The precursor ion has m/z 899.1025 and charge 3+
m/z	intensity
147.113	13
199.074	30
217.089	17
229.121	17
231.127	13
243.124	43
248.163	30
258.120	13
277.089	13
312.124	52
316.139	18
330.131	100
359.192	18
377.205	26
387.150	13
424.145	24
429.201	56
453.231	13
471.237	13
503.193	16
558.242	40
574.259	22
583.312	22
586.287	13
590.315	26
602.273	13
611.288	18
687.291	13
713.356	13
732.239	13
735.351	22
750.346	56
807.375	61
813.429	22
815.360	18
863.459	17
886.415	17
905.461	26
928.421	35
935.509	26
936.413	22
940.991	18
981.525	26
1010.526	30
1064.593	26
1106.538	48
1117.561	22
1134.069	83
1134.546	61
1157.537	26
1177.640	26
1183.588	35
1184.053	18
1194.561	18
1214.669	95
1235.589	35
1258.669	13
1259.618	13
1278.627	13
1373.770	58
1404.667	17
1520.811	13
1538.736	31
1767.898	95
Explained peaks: y1 147.11, y2 248.16, y3 377.21, y6 590.32, y7 750.35, y8 863.46, y9 1010.53, y10 1157.54, y15 1767.90, y16^2 940.99, y19^2 1134.07, y20^2 1183.59, b3 330.13, b4 429.20, b5 558.24, b6 687.29, b7 815.36, b8 928.42, b13 1538.74, y2-NH3 231.13, y3-H2O 359.19, b3-H2O 312.12, b10-H2O 1106.54, int EV 229.12, int EEQ 387.15
Proposed sequence: (ac)-ASEVEEQIPVREEFFLC(cam)GGVETK (99%)
Modified residues: acetylation on the N-terminus and carbamidomethylation on C17; Mass error: +0.4 ppm; Bond coverage: 14 of 22; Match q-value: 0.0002

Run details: Cleavage enzyme: trypsin.